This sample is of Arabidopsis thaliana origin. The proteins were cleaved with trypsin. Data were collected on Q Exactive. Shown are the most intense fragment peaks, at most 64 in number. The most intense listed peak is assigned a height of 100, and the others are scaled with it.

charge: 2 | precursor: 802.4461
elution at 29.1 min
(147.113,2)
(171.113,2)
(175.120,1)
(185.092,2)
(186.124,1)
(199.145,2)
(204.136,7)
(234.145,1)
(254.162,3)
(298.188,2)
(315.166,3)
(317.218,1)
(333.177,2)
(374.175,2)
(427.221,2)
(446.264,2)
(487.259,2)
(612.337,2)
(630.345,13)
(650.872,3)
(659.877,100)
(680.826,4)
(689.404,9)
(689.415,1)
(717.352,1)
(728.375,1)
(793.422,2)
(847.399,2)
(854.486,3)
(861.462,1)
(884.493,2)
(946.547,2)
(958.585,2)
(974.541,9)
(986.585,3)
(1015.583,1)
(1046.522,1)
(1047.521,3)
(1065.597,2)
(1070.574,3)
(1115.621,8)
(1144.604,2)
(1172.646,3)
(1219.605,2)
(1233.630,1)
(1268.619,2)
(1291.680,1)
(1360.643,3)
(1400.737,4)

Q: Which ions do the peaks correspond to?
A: 147.113 = y1; 204.136 = y2; 333.177 = y3; 446.264 = y4; 630.345 = y6; 1065.597 = y11; 659.877 = y13(2+); 171.113 = b2; 861.462 = b9; 974.541 = b10; 1400.737 = b14; 186.124 = y2-H2O; 315.166 = y3-H2O; 612.337 = y6-H2O; 650.872 = y13-H2O(2+); 946.547 = a10; 185.092 = PS internal; 254.162 = PR internal; 427.221 = PSLE internal

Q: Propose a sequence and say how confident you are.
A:
1. VADPRPGPAIPSLEGK	near certain, 99%

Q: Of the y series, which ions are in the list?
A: y1, y2, y3, y4, y6, y11 and y13.